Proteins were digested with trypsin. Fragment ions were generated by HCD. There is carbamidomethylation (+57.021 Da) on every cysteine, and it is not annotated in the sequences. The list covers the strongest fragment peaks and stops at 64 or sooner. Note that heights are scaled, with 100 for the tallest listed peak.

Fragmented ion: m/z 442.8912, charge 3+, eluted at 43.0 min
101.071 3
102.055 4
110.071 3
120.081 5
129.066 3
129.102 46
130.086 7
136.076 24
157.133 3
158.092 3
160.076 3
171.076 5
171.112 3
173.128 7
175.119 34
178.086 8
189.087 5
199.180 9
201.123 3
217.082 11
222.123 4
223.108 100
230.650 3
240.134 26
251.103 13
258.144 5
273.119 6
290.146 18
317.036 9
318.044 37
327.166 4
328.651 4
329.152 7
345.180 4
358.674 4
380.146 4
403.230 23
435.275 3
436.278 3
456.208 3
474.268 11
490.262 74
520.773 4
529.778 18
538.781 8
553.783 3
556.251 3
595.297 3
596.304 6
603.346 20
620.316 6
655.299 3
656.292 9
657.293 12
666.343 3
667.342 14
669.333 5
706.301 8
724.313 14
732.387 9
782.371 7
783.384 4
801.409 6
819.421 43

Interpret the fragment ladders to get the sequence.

Precursor neutral mass is 1325.652 Da (m/z 442.8912, charge state 3+).

We read the y series from the C-terminus, starting from water plus a proton (19.018):
y1 175.119: +156.101 = R
y2 290.146: +115.027 = D
y3 403.230: +113.084 = L/I
y4 490.262: +87.032 = S
y5 603.346: +113.084 = L/I
y6 732.387: +129.041 = E
y7 819.421: +87.034 = S
Intact peptide (MH+) less the final y ion: 507.24 = an unassigned stretch

Starting from a proton (1.007), the b series reads from the N-terminus:
b2 251.103: +250.096 = tentatively S + Y, order unknown
b3 380.146: +129.043 = E
b ion 724.313: +344.167 = an unassigned stretch

The complement of y 819.421 lies 128.10 from b 380.146: K

That gives (250.096 Da)EKSELSLDR; these steps do not settle the rest. Read L as L or I.

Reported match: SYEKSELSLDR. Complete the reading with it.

- SY: calculated 250.095, observed 250.096
Peptide mass: 1325.646 Da (calculated).

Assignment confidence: almost certain, 99%
Assignments: 102.055 [immonium E]; 136.076 [immonium Y]; 158.092 [y1-NH3+]; 173.128 [LS-CO internal]; 175.119 [y1+]; 189.087 [SE-CO internal]; 201.123 [LS internal]; 217.082 [SE internal]; 223.108 [a2+]; 240.134 [EK-H2O internal]; 251.103 [b2+]; 258.144 [EK internal]; 273.119 [y2-NH3+]; 290.146 [y2+]; 327.166 [EKS-H2O internal]; 345.180 [EKS internal]; 380.146 [b3+]; 403.230 [y3+]; 490.262 [y4+]; 529.778 [y9-H2O++]; 538.781 [y9++]; 603.346 [y5+]; 620.316 [y10++]; 706.301 [b6-H2O+]; 724.313 [b6+]; 732.387 [y6+]; 801.409 [y7-H2O+]; 819.421 [y7+]